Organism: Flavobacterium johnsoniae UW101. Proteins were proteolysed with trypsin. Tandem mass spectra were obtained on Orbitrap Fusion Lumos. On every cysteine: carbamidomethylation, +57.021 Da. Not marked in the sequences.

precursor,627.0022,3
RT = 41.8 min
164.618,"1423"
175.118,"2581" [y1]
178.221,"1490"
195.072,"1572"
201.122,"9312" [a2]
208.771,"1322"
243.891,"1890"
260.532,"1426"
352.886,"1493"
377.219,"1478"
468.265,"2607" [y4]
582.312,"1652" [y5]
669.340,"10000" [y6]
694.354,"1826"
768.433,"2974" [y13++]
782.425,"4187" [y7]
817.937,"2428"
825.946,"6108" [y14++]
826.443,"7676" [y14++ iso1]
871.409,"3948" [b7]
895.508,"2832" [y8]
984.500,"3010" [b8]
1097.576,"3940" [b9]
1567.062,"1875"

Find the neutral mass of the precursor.
First m/z − 1.00728, then × 3: 1877.985 Da.

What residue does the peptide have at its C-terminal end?
Arginine, i.e. R.

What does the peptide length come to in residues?
16 residues.

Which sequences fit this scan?
N(deam)LDEIREILLSNGVHR (98%)